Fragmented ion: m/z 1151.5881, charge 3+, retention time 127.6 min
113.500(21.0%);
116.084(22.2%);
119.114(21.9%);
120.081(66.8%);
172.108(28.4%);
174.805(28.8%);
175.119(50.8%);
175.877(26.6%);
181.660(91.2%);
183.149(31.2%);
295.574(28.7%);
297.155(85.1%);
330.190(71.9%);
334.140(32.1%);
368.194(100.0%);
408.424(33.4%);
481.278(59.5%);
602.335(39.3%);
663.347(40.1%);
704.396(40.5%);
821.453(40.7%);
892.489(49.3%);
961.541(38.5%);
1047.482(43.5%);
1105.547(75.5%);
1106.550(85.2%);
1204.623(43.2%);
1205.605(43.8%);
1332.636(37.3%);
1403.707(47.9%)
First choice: VPVNPSGGLAC[Carbamidomethyl]FGEAIPAQAIAQVC[Carbamidomethyl]ELTWQLR (0.60)
Ions assigned: imm. F 120.081, y1 175.119, PAQ internal 297.155, FGE internal 334.140, PAQA internal 368.194, PAQAI internal 481.278, b9 821.453, b10 892.489, y8 1105.547, y8 isotope 1106.550, y9 1204.623, y11 1403.707

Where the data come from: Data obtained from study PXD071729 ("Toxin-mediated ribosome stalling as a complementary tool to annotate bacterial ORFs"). The analysed material came from Mycobacterium tuberculosis H37Rv. Proteins were proteolysed with trypsin. Measured on Orbitrap Eclipse.